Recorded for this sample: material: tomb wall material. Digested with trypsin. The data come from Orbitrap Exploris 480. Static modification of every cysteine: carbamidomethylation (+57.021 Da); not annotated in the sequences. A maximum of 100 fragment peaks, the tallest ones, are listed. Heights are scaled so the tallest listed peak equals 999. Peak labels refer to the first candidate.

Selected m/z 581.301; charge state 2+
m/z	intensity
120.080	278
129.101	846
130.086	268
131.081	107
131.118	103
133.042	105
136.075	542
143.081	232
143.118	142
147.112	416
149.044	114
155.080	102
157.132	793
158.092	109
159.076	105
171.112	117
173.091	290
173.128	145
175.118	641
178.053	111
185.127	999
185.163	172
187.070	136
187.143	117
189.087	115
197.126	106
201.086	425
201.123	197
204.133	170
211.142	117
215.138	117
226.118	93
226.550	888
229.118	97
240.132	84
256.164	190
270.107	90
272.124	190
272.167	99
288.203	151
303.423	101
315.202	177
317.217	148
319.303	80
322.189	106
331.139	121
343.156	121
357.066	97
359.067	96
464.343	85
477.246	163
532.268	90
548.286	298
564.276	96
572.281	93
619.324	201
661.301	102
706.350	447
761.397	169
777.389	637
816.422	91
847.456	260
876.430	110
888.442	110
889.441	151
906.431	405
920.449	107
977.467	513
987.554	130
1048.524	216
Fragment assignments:
- 147.112: y1
- 204.133: y2
- 317.217: y3
- 477.246: y4
- 548.286: y5
- 619.324: y6
- 706.350: y7
- 777.389: y8
- 906.431: y9
- 977.467: y10
- 185.127: b2
- 256.164: b3
- 129.101: y1-H2O
- 130.086: y1-NH3
- 157.132: a2
- 272.124: internal AAE
- 133.042: imm C(cam)
Peptide call: LAAEASAACLGK
Posterior probability: 99%
Molecular formula: C48H84N14O17S
Calculated monoisotopic mass: 1160.5860 Da
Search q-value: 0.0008
Neutral mass: 1160.587 Da
Residues whose order the peaks leave open: L1-A2